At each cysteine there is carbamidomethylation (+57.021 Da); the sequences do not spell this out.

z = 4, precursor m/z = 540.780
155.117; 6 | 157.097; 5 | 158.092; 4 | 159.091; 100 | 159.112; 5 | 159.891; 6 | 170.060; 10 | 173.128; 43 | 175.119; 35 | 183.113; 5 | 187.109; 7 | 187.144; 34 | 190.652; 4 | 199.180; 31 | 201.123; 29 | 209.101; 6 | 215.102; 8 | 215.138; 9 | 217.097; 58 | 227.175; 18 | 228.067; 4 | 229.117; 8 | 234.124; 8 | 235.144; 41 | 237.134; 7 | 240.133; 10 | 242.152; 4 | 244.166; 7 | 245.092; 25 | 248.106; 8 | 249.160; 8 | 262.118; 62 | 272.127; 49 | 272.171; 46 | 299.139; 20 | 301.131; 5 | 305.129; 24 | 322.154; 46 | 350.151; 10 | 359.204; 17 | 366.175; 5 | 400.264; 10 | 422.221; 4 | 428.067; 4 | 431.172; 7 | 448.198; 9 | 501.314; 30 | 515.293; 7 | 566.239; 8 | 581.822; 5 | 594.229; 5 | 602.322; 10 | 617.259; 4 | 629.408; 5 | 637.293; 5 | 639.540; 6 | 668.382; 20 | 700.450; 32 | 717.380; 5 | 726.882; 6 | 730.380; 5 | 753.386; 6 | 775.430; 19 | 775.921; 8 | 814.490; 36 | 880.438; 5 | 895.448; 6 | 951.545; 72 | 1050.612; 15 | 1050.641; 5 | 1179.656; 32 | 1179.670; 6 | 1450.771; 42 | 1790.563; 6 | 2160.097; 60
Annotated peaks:
157.097,internal GV
158.092,y1-NH3
159.091,immonium W
175.119,y1
187.109,internal VD-CO
201.123,internal VE-CO
215.102,internal VD
229.117,internal VE
234.124,a2
237.134,internal VH
242.152,y4-H2O++
245.092,b2-NH3
262.118,b2
272.171,y2
301.131,internal NW
322.154,internal WY-CO
350.151,internal WY
366.175,internal EVH
400.264,y3
431.172,b3-NH3
448.198,b3
501.314,y4
581.822,y10-NH3++
594.229,b4-NH3
629.408,y5
668.382,y12++
700.450,y6
717.380,y13-NH3++
775.430,y14++
814.490,y7
951.545,y8
1050.612,y9
1179.656,y10
1450.771,y13
2160.097,precursor
Assignment: FNWYVDGVEVHNAKTKPR
How sure: 99%
Also possible: none close
Mods: none
Chemical formula: C99H146N28O27
Theoretical neutral mass: 2159.0912 Da

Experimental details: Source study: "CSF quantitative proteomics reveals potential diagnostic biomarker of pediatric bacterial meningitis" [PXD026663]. Species of origin: Homo sapiens. Experimental condition: material: cerebrospinal fluid. Proteins were proteolysed with trypsin. What were the spectra measured on? Q Exactive. These are deconvoluted peaks, so an ion of higher charge, the precursor included, can appear at its 1+ m/z.